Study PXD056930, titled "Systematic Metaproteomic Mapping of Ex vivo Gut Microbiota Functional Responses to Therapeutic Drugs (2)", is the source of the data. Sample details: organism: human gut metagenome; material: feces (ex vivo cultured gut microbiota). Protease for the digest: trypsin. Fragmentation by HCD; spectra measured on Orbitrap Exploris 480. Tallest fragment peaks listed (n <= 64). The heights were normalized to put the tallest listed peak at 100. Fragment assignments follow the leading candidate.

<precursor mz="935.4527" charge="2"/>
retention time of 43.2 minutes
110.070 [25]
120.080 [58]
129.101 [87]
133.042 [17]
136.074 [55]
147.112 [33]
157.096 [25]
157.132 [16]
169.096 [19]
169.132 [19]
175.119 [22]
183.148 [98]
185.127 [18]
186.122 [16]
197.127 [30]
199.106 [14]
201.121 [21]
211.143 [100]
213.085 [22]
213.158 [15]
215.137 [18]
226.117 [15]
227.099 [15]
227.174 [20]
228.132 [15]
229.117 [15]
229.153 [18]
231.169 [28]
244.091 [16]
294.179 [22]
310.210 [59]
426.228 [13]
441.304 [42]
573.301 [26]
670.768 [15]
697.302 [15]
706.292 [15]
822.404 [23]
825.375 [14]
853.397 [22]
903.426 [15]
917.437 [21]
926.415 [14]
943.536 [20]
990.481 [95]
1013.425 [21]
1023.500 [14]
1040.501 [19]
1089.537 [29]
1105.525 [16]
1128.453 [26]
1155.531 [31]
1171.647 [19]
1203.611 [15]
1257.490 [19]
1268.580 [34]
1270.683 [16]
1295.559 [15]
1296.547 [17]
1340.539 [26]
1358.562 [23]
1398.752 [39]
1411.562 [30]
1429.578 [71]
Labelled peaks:
231.169 → y_2
441.304 → y_4
229.117 → b_2
853.397 → b_8
1013.425 → b_9
1128.453 → b_10
1257.490 → b_11
1429.578 → b_13
213.158 → y_2-H2O
1340.539 → b_12-H2O
670.768 → b_12-H2O^2
1411.562 → b_13-H2O
706.292 → b_13-H2O^2
201.121 → a_2
310.210 → int(PIV)
110.070 → imm(H)
133.042 → imm(C(cam))
Match: DIHTGDTLC(+57.02)DETAPIVL - 0.99
Modified residues: carbamidomethylation on C9; Formula: C79H128N20O30S; Theoretical neutral mass: 1868.8826 Da; Explained intensity: 26%; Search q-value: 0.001; Precursor neutral mass: 1868.891 Da